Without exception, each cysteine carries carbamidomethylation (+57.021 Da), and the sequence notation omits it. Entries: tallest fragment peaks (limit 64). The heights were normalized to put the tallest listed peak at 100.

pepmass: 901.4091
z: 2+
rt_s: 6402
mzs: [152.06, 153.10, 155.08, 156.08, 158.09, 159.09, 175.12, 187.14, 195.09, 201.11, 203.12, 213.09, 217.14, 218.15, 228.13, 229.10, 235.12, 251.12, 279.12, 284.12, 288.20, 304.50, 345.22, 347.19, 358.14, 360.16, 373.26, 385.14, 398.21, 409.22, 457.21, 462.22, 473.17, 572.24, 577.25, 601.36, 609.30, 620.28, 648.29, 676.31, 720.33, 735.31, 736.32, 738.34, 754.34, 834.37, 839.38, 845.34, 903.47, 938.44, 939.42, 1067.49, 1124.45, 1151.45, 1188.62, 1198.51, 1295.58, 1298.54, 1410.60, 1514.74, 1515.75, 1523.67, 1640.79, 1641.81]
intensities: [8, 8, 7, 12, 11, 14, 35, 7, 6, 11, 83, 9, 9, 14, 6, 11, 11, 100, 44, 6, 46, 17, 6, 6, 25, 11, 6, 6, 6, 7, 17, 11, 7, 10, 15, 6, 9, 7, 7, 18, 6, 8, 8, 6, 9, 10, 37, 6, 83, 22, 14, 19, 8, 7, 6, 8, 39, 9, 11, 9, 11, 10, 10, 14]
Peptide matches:
* FMLDPMEVYVDDEAK, almost certain, 99%
Molecular formula: C80H120N16O27S2
Precursor mass error: +4.8 ppm
Backbone bonds with an ion: 12 of 14
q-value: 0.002
Precursor neutral mass: 1800.804 Da
Marked peaks: 218.15 y2 +AK, 347.19 y3 +E, 462.22 y4 +D, 577.25 y5 +D, 676.31 y6 +V, 839.38 y7 +Y, 938.44 y8 +V, 1067.49 y9 +E, 1198.51 y10 +M, 1295.58 y11 +P, 648.29 y11(2+), 1410.60 y12 +D, 1523.67 y13 +L, 279.12 b2 +FM, 251.12 a2, 358.14 int. PME, 360.16 int. MLD, 457.21 int. MLDP, 473.17 int. DPME, 620.28 int. PMEVY

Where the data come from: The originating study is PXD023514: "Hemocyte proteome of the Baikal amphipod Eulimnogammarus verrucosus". Descriptive proteome of circulating hemocytes from the Lake Baikal endemic amphipod Eulimnogammarus verrucosus, to catalogue hemocyte proteins including immune-related ones. Two protein extracts were prepared, one with and one without SDS to improve membrane protein recovery, each measured in three technical replicates. Sample details: organism: Eulimnogammarus verrucosus; material: hemocytes. The enzyme used for digestion was trypsin. Acquisition was done on Q Exactive.